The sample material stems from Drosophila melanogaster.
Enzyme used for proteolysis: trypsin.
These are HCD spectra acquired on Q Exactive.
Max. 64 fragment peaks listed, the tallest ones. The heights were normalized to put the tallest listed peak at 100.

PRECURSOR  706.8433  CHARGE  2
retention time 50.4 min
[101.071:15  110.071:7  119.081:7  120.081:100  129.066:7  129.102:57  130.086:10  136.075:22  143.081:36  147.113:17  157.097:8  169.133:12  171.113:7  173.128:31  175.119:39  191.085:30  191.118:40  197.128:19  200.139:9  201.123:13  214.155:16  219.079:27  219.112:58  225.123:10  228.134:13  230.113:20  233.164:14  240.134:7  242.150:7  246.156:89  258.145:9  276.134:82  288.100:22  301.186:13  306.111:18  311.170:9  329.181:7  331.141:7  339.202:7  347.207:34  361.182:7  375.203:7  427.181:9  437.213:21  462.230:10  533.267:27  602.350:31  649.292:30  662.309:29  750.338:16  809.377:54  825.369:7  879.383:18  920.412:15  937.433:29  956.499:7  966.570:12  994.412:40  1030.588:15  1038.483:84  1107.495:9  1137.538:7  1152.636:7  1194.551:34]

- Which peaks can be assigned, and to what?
  y1 +R 175.119
y2 +A 246.156
y3 +D 361.182
y4 +T 462.230
y5 +A 533.267
y6 +E 662.309
y7 +F 809.377
y8 +Q 937.433
y9 +T 1038.483
b2 +FA 219.112
b3 +G 276.134
b4 +V 375.203
y8-NH3 920.412
a2 191.118
a4 347.207
int(AG) 129.066
int(GV-CO) 129.102
int(GV) 157.097
int(VT-CO) 173.128
int(VT) 201.123
int(AGV) 228.134
int(TQ) 230.113
int(GVT-H2O) 240.134
int(GVT) 258.145
int(VTQ-H2O) 311.170
int(VTQ) 329.181
imm. Q 101.071
imm. F 120.081

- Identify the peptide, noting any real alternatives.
  FAGVTQFEATDAR (firm)

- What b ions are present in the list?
  b2, b3 and b4.